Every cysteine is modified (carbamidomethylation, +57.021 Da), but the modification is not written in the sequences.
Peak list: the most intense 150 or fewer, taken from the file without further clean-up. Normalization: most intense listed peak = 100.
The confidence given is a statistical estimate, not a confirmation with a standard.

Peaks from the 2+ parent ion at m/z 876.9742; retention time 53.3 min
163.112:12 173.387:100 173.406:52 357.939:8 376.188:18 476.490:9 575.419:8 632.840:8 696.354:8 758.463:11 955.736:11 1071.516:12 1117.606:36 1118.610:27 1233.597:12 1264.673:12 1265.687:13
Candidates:
#1 IFDIFPFDPILM(ox)IR (90%)
Mods: oxidation on M12 | Share of listed intensity explained: 35% | Protein's organism: Ferrimicrobium acidiphilum
Marked peaks:
* 758.463 = y6
* 1117.606 = y9
* 1264.673 = y10
* 632.840 = y10++
* 376.188 = b3
* 1118.610 = y9 M+1
* 1265.687 = y10 M+1

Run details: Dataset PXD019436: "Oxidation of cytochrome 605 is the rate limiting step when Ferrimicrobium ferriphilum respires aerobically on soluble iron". The specimen is from Ferrimicrobium acidiphilum DSM 19497. Sample conditions: run type: fraction series; strain: DSM 19497; material: cells; fraction: basic reverse phase fraction 07. Peptides were generated by digestion with trypsin. Instrument = Orbitrap Fusion; fragmentation = HCD.